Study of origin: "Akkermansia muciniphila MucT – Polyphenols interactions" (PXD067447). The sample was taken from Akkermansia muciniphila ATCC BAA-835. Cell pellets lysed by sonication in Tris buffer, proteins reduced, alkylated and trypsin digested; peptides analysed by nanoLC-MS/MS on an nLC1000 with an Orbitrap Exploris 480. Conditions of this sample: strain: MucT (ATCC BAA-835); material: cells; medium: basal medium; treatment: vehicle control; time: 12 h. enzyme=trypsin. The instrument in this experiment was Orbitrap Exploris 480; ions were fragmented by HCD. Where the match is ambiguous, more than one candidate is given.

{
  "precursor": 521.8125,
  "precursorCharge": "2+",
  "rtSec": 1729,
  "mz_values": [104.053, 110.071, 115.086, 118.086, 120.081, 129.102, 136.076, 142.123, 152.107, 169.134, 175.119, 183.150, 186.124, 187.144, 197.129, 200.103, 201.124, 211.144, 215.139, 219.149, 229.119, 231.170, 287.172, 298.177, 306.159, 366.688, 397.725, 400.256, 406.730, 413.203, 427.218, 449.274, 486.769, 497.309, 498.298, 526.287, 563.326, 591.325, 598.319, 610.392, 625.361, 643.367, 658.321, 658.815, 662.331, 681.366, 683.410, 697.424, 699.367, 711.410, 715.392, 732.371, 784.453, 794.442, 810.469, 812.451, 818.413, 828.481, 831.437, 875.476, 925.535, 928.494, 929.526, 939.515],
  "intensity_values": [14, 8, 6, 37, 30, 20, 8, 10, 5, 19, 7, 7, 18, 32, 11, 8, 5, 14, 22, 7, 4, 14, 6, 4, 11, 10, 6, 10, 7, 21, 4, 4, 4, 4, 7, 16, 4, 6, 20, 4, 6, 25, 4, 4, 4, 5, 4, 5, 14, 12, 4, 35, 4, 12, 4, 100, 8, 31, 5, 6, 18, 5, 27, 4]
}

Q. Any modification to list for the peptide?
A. No reportable modification.

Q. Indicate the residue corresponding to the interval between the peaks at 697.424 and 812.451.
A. The gap comes to 115.027. The residue that fits is aspartate (D), residue mass 115.027.

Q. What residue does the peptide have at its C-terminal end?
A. V, valine.

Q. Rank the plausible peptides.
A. LTGKPLSDLV (99%)

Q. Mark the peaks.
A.
m/z 812.451: b8
m/z 118.086: y1
m/z 187.144: a2
m/z 828.481: y8
m/z 929.526: y9
m/z 643.367: y6
m/z 215.139: b2
m/z 413.203: int PLSD
m/z 925.535: b9
m/z 186.124: int GK
m/z 526.287: int PLSDL
m/z 211.144: int PL
m/z 231.170: y2
m/z 794.442: b8-H2O
m/z 197.129: b2-H2O
m/z 400.256: b4
m/z 183.150: int PL-CO
m/z 406.730: b8^2+
m/z 625.361: y6-H2O
m/z 397.725: b8-H2O^2+
m/z 287.172: int TGK
m/z 201.124: int LS
m/z 697.424: b7
m/z 784.453: a8
m/z 229.119: int DL
m/z 610.392: b6
m/z 810.469: y8-H2O
m/z 497.309: b5
m/z 298.177: int PLS

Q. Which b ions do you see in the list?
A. b2, b4, b5, b6, b7, b8 and b9.

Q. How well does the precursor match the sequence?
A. +3.3 ppm, based on a calculated m/z of 521.8108.